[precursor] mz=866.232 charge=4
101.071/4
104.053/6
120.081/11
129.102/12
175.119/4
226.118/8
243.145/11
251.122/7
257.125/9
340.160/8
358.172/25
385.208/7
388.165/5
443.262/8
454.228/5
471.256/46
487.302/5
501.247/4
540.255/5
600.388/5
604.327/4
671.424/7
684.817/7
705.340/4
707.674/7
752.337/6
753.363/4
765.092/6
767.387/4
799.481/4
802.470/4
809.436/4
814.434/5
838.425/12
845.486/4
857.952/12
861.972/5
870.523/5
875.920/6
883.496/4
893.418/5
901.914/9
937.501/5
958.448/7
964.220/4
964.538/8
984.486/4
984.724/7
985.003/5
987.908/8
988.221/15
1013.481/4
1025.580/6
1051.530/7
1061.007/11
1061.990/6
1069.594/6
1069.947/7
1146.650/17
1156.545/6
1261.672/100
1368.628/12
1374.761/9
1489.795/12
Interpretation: AGQMLAEIDKLPVQLDVQRAEASKAQAIAGIAR
How sure: 90%
PTMs: none
Theoretical neutral mass: 3460.8824 Da
Intensity explained: 19%
Protein: Efflux transporter, RND family, MFP subunit (Amuc_0102, B2ULQ3)
Residues: 90-122
Neutral mass: 3460.899 Da
Order not fixed by the main ion series: A1-Q3, E7-I8, D9-K10, P12-D16, V17-K24, A29-A32
Interpreted peaks: 175.119 is y1 | 487.302 is y5 | 600.388 is y6 | 671.424 is y7 | 799.481 is y8 | 870.523 is y9 | 1146.650 is y22^2+ | 802.470 is y23^3+ | 883.496 is y25^3+ | 964.220 is y27^3+ | 987.908 is y28^3+ | 1025.580 is y29^3+ | 257.125 is b3 | 388.165 is b4 | 501.247 is b5 | 814.434 is b8 | 861.972 is b16^2+ | 101.071 is a2 | 104.053 is imm. M
Probably co-isolated: NKDIPLNVAYAMLNR (2+), giving 243.145 is b2 | 358.172 is b3 | 471.256 is b4 | 604.327 is y5 | 767.387 is y6 | 838.425 is y7 | 937.501 is y8 | 1261.672 is y11 | 1374.761 is y12 | 1489.795 is y13

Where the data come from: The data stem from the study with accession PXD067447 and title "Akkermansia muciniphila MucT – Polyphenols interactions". The analysed material came from Akkermansia muciniphila ATCC BAA-835. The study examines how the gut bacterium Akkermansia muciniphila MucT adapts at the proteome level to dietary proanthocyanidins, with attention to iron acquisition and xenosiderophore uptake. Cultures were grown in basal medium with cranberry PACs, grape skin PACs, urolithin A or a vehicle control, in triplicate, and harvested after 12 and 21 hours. Sample conditions: strain: MucT (ATCC BAA-835); material: cells; medium: basal medium; treatment: vehicle control; time: 21 h. Protein digestion was performed with trypsin. The peptide ions were fragmented by HCD; the mass spectrometer was Orbitrap Exploris 480.